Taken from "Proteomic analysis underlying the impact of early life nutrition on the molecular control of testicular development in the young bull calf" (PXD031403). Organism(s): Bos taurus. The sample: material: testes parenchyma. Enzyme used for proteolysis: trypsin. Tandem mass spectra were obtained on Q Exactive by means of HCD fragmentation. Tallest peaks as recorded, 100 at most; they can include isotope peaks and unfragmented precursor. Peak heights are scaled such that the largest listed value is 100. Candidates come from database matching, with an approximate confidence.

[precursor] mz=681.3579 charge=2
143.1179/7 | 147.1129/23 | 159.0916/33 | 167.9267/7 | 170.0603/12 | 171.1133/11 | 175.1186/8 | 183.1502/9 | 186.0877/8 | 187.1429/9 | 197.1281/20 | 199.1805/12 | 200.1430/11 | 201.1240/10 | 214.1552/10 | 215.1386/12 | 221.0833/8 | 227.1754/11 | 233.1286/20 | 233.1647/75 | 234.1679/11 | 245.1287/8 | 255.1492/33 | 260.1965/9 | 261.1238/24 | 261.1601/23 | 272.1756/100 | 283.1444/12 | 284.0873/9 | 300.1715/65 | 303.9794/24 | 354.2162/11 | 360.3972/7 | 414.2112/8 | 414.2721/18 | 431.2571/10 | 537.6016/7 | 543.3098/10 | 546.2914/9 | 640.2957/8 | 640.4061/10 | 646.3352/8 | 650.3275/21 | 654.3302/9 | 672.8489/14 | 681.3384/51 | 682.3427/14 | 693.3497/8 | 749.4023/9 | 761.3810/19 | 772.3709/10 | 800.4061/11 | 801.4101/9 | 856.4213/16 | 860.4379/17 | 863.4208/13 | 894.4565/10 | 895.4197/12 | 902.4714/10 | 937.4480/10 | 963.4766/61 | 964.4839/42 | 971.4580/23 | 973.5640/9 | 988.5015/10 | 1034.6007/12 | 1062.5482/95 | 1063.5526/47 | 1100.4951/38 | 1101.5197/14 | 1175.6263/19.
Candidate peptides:
  WLVYEQEGPLK - confident, 99%
PTMs: none
Molecular formula: C65H96N14O18
Calculated monoisotopic mass: 1360.7027 Da
Precursor error: -1.1 ppm
Share of listed intensity explained: 40%
Backbone bonds with an ion: 8 of 10
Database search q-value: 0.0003
Protein's organism: Bos taurus
Measured neutral mass: 1360.701 Da
Stretches of unproven order: E5-Q6, G8-P9
Ion assignments: 147.1129 [y1] | 159.0916 [imm. W] | 260.1965 [y2] | 272.1756 [a2] | 300.1715 [b2] | 414.2721 [y4] | 543.3098 [y5] | 672.8489 [prec-NH3^2] | 800.4061 [y7] | 801.4101 [y7+i] | 963.4766 [y8] | 964.4839 [y8+i] | 1062.5482 [y9] | 1063.5526 [y9+i] | 1175.6263 [y10]